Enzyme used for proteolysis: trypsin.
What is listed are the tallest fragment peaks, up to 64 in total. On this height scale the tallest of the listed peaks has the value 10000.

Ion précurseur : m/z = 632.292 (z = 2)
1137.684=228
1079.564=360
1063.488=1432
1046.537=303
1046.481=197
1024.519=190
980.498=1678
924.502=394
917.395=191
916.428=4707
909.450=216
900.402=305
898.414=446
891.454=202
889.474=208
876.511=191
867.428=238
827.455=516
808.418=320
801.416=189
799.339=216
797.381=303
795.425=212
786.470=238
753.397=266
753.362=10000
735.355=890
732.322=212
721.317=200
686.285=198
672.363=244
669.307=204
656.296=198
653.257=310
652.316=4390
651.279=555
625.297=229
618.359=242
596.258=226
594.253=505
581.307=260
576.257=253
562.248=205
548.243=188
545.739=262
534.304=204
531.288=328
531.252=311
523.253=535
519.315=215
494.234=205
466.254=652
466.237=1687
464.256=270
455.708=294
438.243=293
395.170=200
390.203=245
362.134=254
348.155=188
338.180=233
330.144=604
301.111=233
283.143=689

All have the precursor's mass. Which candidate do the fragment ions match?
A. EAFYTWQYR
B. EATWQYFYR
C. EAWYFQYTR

A

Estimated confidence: confident
Interpreted peaks:
| m/z | ion |
|---|---|
| 330.144 | b3-H2O+ |
| 338.180 | y2+ |
| 348.155 | b3+ |
| 466.237 | y3+ |
| 594.253 | b5-H2O+ |
| 652.316 | y4+ |
| 735.355 | y5-H2O+ |
| 753.362 | y5+ |
| 898.414 | y6-H2O+ |
| 916.428 | y6+ |
| 1063.488 | y7+ |